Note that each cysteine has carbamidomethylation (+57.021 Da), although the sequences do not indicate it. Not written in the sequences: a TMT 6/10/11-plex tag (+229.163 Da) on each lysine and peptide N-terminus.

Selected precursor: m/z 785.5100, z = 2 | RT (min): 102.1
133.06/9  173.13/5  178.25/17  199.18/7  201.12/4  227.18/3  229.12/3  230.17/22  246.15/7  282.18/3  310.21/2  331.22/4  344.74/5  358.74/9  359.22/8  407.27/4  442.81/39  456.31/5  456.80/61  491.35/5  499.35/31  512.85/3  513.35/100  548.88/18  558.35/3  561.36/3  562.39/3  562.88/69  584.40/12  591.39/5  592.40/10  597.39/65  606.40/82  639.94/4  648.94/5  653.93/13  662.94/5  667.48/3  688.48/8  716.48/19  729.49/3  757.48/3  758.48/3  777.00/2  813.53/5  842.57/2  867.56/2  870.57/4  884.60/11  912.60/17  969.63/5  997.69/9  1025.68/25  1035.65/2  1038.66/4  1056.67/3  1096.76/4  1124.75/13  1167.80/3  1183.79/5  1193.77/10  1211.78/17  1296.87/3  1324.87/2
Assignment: EKPVLVSLIN
Certainty: firm
Monoisotopic mass: 1568.9907 Da; Matched intensity: 67%; Bond coverage: 9 of 9; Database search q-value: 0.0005; Protein: Glycine betaine methyltransferase (mtgB, Q24SP7); Species: Desulfitobacterium hafniense; Order taken from the database: none
Fragment matches: y1 (133.06) | internal SL-CO (173.13) | internal LI-CO (199.18) | internal SL (201.12) | internal LI (227.18) | y2-NH3 (229.12) | whole tag (230.17) | y2 (246.15) | internal PVL (310.21) | a1 (331.22) | b1 (359.22) | b5^2 (513.35) | b6^2 (562.88) | b7-H2O^2 (597.39) | b7^2 (606.40) | b8-H2O^2 (653.93) | b8^2 (662.94) | internal KPVL (667.48) | a2 (688.48) | b2 (716.48) | y7 (757.48) | precursor-NH3^2 (777.00) | b3 (813.53) | a4 (884.60) | b4 (912.60) | a5 (997.69) | b5 (1025.68) | a6 (1096.76) | b6 (1124.75) | a7 (1183.79) | b7-H2O (1193.77) | b7 (1211.78) | a8 (1296.87) | b8 (1324.87)

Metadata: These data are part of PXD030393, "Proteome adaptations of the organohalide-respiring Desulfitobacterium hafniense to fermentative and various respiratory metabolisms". The origin of the sample is Desulfitobacterium hafniense DCB-2. Recorded for this sample: strain: DCB-2; material: cells; extract: OFF-Gel peptide fraction; fraction: 06. Protease for the digest: trypsin. Spectra were acquired by HCD fragmentation; the instrument was Orbitrap Fusion Lumos.